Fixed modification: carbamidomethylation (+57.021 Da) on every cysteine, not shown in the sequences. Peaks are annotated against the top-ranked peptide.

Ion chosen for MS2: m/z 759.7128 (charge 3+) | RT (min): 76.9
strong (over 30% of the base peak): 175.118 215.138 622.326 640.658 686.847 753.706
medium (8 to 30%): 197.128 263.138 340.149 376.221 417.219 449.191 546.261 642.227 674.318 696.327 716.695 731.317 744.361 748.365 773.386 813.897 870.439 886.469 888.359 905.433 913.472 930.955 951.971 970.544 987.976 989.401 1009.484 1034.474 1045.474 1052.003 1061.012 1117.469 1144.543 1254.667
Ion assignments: [(175.12, "y(1)"), (417.22, "y(3)"), (546.26, "y(4)"), (674.32, "y(5)"), (773.39, "y(6)"), (886.47, "y(7)"), (622.33, "y(10) 2+"), (686.85, "y(11) 2+"), (744.36, "y(12) 2+"), (640.66, "y(15) 3+"), (716.70, "y(17) 3+"), (905.43, "b(7)"), (1034.47, "b(8)"), (696.33, "b(11) 2+"), (930.96, "b(15) 2+"), (987.98, "b(16) 2+"), (1052.00, "b(17) 2+"), (813.90, "y(13)-NH3 2+"), (870.44, "y(14)-NH3 2+"), (951.97, "y(15)-NH3 2+"), (1009.48, "y(16)-NH3 2+"), (340.15, "b(3)-H2O"), (215.14, "a(2)"), (753.71, "p-H2O 3+")]
Proposed sequence: ELDYIRDESNRLVQENQR
Certainty: 99%
Modifications: none
Calculated mass: 2276.1145 Da
Precursor mass error: +0.9 ppm
Share of listed intensity explained: 76%
Bonds covered: 12 of 17
Protein match: Periplakin (PPL, A0A671V0I1)
Residues: 1559-1576
Precursor neutral mass: 2276.117 Da

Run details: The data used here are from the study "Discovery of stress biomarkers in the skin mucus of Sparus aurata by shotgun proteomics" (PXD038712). The biological material was derived from Sparus aurata. Conditions of this sample: material: skin mucus; treatment: hypoxia. The peptides come from proteins digested with trypsin. Instrument = Q Exactive.